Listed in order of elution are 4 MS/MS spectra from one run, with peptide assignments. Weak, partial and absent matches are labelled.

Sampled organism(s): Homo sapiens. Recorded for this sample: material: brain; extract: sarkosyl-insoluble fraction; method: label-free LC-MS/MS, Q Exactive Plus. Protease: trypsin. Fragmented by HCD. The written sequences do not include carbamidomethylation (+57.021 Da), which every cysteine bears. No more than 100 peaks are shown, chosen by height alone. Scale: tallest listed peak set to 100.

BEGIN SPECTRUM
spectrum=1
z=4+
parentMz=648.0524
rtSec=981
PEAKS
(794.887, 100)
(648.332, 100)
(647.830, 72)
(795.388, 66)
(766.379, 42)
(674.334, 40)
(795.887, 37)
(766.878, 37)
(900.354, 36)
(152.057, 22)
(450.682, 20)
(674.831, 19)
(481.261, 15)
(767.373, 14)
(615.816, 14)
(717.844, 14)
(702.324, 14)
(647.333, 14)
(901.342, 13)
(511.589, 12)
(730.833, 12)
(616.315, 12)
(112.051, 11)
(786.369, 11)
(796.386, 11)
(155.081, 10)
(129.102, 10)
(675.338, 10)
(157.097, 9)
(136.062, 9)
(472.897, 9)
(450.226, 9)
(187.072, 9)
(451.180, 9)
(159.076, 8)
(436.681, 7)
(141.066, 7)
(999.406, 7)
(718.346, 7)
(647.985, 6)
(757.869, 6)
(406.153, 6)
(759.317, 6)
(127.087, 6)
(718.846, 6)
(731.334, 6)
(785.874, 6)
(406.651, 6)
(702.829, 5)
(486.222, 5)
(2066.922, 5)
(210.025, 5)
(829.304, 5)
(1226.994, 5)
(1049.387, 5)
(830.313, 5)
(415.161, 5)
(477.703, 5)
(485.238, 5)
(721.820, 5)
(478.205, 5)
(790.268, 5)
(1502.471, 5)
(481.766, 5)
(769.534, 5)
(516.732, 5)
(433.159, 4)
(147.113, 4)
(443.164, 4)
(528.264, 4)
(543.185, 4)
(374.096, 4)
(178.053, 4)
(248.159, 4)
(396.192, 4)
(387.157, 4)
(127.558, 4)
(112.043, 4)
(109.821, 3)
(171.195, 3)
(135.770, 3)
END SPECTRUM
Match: AEHM[Oxidation]ETNAVGPSPSSDTRQGRSEK isolated at M+2 (fairly confident, 90%)
Elemental formula: C102H167N35O42S
Matched intensity: 54%
Protein: Myosin phosphatase Rho-interacting protein (MPRIP, Q6WCQ1)
Residues: 315-338
Ions assigned:
- 127.087: internal GP-CO
- 129.102: y1-H2O
- 147.113: y1
- 155.081: internal GP
- 157.097: internal VG
- 406.153: b7-H2O 2+
- 415.161: b7 2+
- 450.682: b8 2+
- 451.180: b8 2+ isotope
- 481.261: y8 2+
- 481.766: y8 2+ isotope
- 543.185: internal EHM[Oxidation]E
- 674.334: y12 2+
- 674.831: y12 2+ isotope
- 675.338: y12 2+ 2nd isotope
- 717.844: y13 2+
- 718.346: y13 2+ isotope
- 718.846: y13 2+ 2nd isotope
- 757.869: y14-NH3 2+
- 766.379: y14 2+
- 766.878: y14 2+ isotope
- 767.373: y14 2+ 2nd isotope
- 785.874: y15-H2O 2+
- 786.369: y15-NH3 2+
- 794.887: y15 2+
- 795.388: y15 2+ isotope
- 795.887: y15 2+ 2nd isotope
- 796.386: y15 2+ 3rd isotope
- 829.304: b7
- 830.313: b7 isotope
- 900.354: b8
- 999.406: b9

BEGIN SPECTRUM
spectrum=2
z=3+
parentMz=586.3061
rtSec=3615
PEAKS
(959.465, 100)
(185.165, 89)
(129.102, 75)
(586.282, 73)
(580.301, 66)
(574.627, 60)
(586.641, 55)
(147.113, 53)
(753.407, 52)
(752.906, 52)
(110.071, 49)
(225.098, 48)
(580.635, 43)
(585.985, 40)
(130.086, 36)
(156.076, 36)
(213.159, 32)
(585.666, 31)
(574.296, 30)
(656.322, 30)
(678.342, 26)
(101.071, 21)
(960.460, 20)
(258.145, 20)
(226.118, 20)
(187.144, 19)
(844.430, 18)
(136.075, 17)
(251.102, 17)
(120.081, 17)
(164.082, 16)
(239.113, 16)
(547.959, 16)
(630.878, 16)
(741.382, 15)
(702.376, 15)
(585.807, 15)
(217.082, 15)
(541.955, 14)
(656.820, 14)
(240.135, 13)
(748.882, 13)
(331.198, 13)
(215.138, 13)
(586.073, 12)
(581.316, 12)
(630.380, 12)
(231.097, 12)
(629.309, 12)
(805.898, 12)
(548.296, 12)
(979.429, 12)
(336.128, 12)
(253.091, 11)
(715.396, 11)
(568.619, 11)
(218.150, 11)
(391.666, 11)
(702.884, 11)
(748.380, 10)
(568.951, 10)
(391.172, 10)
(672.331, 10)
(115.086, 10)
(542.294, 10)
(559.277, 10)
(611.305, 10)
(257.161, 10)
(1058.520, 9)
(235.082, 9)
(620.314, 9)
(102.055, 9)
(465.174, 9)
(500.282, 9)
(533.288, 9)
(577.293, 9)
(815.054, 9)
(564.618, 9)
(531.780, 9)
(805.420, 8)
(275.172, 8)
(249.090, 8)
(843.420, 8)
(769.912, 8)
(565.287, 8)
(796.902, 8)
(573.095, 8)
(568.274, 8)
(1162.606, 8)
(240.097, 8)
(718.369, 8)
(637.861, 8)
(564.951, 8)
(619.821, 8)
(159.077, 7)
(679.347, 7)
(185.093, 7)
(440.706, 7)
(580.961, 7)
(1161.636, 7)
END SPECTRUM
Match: N[Deamidated]HTEIVFARTSPQQK (confident, 99%)
Elemental formula: C76H121N23O25
Matched intensity: 38%
Ions assigned:
- 101.071: immonium Q
- 102.055: immonium E
- 110.071: immonium H
- 120.081: immonium F
- 129.102: y1-H2O
- 130.086: y1-NH3
- 147.113: y1
- 225.098: a2
- 235.082: b2-H2O
- 253.091: b2
- 257.161: y2-H2O
- 258.145: y2-NH3
- 275.172: y2
- 336.128: b3-H2O
- 465.174: b4-H2O
- 500.282: y4
- 531.780: y9 2+
- 547.959: y14 3+
- 548.296: y14 3+ isotope
- 577.293: b10-NH3 2+
- 580.301: parent-H2O 3+
- 580.635: parent-H2O 3+ isotope
- 581.316: y10 2+
- 620.314: b11-H2O 2+
- 629.309: b11 2+
- 637.861: y11 2+
- 702.376: y12 2+
- 702.884: y12 2+ isotope
- 752.906: y13 2+
- 753.407: y13 2+ isotope
- 796.902: b14-H2O 2+
- 805.898: b14 2+
- 1161.636: y10

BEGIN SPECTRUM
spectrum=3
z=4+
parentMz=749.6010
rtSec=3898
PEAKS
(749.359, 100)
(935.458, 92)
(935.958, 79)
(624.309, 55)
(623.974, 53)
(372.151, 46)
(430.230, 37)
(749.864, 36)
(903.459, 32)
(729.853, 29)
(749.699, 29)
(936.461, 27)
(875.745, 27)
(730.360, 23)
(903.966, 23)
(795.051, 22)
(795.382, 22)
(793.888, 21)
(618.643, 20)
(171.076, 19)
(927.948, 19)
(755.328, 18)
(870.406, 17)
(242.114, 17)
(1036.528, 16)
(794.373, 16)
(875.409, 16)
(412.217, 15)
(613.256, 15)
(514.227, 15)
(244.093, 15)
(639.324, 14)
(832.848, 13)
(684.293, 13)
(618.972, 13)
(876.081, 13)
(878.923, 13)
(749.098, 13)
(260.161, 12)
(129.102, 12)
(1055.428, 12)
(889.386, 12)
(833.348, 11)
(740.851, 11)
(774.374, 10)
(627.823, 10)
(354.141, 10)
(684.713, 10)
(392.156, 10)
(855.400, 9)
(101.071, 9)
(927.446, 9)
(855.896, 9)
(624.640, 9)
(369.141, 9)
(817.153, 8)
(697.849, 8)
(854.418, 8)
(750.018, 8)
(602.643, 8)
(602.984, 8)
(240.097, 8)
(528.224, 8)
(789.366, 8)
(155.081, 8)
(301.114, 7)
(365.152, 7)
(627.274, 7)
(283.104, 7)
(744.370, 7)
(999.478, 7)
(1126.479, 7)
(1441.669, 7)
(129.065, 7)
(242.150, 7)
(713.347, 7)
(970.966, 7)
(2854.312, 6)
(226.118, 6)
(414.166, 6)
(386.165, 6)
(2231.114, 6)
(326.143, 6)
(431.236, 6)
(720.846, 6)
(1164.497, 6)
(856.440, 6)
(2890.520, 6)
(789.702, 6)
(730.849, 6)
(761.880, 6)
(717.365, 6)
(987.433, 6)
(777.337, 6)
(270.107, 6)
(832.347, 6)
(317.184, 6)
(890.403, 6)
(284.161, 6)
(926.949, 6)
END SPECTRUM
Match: GDAGAP[Oxidation]GAP[Oxidation]GSQGAP[Oxidation]GLQGM[Oxidation]P[Oxidation]GERGAAGLP[Oxidation]GP[Oxidation]K (tentative, 40%)
Ions assigned:
- 101.071: immonium Q
- 129.065: internal AG
- 129.102: y1-H2O
- 171.076: internal P[Oxidation]G
- 242.114: internal GAP[Oxidation]
- 242.150: y2-H2O
- 244.093: b3
- 260.161: y2
- 283.104: b4-H2O
- 284.161: internal P[Oxidation]GL
- 301.114: b4
- 317.184: y3
- 354.141: b5-H2O
- 372.151: b5
- 386.165: internal P[Oxidation]GSQ
- 412.217: y4-H2O
- 430.230: y4
- 431.236: y4 isotope
- 514.227: internal P[Oxidation]GSQGA
- 613.256: b8
- 623.974: y19 3+
- 624.309: y19 3+ isotope
- 624.640: y19 3+ 2nd isotope
- 627.823: y13 2+
- 697.849: y15-CH4SO 2+
- 720.846: y15-H2O 2+
- 729.853: y15 2+
- 730.360: y15 2+ isotope
- 761.880: y16-CH4SO 2+
- 793.888: y16 2+
- 795.051: y25 3+
- 795.382: y25 3+ isotope
- 875.409: y28 3+
- 875.745: y28 3+ isotope
- 876.081: y28 3+ 2nd isotope
- 878.923: y18 2+
- 903.459: y19-CH4SO 2+
- 903.966: y19-CH4SO 2+ isotope
- 926.949: y19-NH3 2+
- 927.446: y19-NH3 2+ isotope
- 927.948: y19-NH3 2+ 2nd isotope
- 935.458: y19 2+
- 935.958: y19 2+ isotope
- 936.461: y19 2+ 2nd isotope
- 970.966: y20 2+
- 999.478: y21 2+
- 1055.428: b13
- 1126.479: b14
- 1441.669: y15-NH3

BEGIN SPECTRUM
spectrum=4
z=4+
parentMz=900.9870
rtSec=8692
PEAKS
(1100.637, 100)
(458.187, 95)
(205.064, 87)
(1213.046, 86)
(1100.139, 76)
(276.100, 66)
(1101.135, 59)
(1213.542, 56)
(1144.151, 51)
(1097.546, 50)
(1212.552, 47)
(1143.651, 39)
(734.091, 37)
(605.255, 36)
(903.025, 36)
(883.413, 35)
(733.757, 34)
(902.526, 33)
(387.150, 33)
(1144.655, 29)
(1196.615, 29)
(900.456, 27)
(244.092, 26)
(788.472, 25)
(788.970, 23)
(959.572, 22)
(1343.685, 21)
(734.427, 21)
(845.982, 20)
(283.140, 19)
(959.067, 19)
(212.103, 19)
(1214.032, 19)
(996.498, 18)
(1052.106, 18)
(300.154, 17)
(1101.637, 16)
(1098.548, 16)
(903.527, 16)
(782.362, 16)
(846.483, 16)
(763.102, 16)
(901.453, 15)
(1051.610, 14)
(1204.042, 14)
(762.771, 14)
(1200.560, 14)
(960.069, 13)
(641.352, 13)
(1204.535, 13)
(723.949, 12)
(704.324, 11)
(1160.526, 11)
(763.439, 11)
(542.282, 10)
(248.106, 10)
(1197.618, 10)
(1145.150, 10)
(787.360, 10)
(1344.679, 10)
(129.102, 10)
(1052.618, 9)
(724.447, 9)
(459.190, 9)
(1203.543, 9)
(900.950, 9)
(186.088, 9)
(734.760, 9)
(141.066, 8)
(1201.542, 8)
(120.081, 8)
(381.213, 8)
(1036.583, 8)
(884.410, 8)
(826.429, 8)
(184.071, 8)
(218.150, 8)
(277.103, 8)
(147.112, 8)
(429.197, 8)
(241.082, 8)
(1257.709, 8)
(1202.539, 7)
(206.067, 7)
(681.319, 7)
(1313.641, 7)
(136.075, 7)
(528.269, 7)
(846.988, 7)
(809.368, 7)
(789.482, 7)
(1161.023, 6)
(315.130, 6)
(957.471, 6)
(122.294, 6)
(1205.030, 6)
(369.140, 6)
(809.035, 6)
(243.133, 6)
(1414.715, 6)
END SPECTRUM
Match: IGELEVGQMENISPGQIIDEPIRPVNIPRKEK isolated at M+2 (confident, 99%)
Elemental formula: C157H264N44O50S
Matched intensity: 41%
Protein: Unconventional myosin-Va (MYO5A, Q9Y4I1)
Residues: 1440-1471
Ions assigned:
- 129.102: y1-H2O
- 147.112: y1
- 283.140: internal PGQ
- 300.154: b3
- 429.197: internal GELE
- 542.282: b5
- 641.352: b6
- 723.949: y12 2+
- 724.447: y12 2+ isotope
- 733.757: y19 3+
- 734.091: y19 3+ isotope
- 734.427: y19 3+ 2nd isotope
- 734.760: y19 3+ 3rd isotope
- 762.771: y20 3+
- 763.102: y20 3+ isotope
- 763.439: y20 3+ 2nd isotope
- 788.472: y13 2+
- 788.970: y13 2+ isotope
- 826.429: b8
- 845.982: y14 2+
- 846.483: y14 2+ isotope
- 846.988: y14 2+ 2nd isotope
- 957.471: b9
- 959.067: y16 2+
- 959.572: y16 2+ isotope
- 960.069: y16 2+ 2nd isotope
- 1051.610: y18 2+
- 1052.106: y18 2+ isotope
- 1100.139: y19 2+
- 1100.637: y19 2+ isotope
- 1101.135: y19 2+ 2nd isotope
- 1101.637: y19 2+ 3rd isotope
- 1143.651: y20 2+
- 1144.151: y20 2+ isotope
- 1144.655: y20 2+ 2nd isotope
- 1145.150: y20 2+ 3rd isotope
- 1200.560: b11
- 1313.641: b12